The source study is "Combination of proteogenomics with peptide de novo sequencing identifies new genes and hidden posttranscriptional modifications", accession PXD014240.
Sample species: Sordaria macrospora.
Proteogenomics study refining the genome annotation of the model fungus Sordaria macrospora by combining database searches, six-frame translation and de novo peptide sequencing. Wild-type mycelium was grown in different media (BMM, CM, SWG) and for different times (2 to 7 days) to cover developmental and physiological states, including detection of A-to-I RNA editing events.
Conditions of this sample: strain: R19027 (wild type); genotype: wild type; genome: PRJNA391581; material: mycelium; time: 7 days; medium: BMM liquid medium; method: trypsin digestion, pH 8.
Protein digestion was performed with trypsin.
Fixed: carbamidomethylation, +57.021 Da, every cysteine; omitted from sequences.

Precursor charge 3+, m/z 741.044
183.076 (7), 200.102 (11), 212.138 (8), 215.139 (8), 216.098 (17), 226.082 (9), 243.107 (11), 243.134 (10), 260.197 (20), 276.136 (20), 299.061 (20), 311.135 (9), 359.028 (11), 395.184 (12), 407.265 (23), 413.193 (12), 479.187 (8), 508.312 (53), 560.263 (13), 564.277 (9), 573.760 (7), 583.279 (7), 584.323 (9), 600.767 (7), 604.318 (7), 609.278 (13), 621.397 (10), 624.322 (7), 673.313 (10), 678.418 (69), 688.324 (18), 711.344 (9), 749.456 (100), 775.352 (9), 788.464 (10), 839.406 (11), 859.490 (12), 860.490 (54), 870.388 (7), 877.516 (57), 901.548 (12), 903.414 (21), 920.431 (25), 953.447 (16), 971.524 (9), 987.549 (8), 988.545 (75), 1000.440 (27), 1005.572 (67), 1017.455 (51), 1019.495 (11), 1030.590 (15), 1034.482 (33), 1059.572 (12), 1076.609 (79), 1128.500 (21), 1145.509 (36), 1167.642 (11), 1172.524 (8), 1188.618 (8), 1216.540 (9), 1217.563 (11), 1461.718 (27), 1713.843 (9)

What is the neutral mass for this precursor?
2220.110 Da, obtained as 3 × (m/z − 1.00728).

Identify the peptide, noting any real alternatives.
M[Oxidation]KHFQSQNQAQQAGITFLK (confident, 99%)

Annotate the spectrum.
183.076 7 unassigned
200.102 11 int QA
212.138 8 b(2)-CH4SO
215.139 8 int IT
216.098 17 unassigned
226.082 9 unassigned
243.107 11 int QN
243.134 10 unassigned
260.197 20 y(2)
276.136 20 b(2)
299.061 20 unassigned
311.135 9 unassigned
359.028 11 unassigned
395.184 12 b(3)-H2O
407.265 23 y(3)
413.193 12 b(3)
479.187 8 unassigned
508.312 53 y(4)
560.263 13 b(4)
564.277 9 unassigned
573.760 7 unassigned
583.279 7 unassigned
584.323 9 unassigned
600.767 7 unassigned
604.318 7 unassigned
609.278 13 unassigned
621.397 10 y(5)
624.322 7 b(5)-CH4SO
673.313 10 unassigned
678.418 69 y(6)
688.324 18 b(5)
711.344 9 unassigned
749.456 100 y(7)
775.352 9 b(6)
788.464 10 unassigned
839.406 11 unassigned
859.490 12 y(8)-H2O
860.490 54 y(8)-NH3
870.388 7 unassigned
877.516 57 y(8)
901.548 12 unassigned
903.414 21 b(7)
920.431 25 unassigned
953.447 16 unassigned
971.524 9 unassigned
987.549 8 y(9)-H2O
988.545 75 y(9)-NH3
1000.440 27 b(8)-NH3
1005.572 67 y(9)
1017.455 51 b(8)
1019.495 11 unassigned
1030.590 15 unassigned
1034.482 33 unassigned
1059.572 12 y(10)-NH3
1076.609 79 y(10)
1128.500 21 b(9)-NH3
1145.509 36 b(9)
1167.642 11 unassigned
1172.524 8 unassigned
1188.618 8 unassigned
1216.540 9 b(10)
1217.563 11 unassigned
1461.718 27 unassigned
1713.843 9 unassigned
Probable co-eluting peptide: SQVHEIVLVGGSTR, 2+, precursor 741.41. Ions: b(2) at 216.098 | y(8) at 788.464 | y(9) at 901.548 | y(10) at 1030.590 | y(11) at 1167.642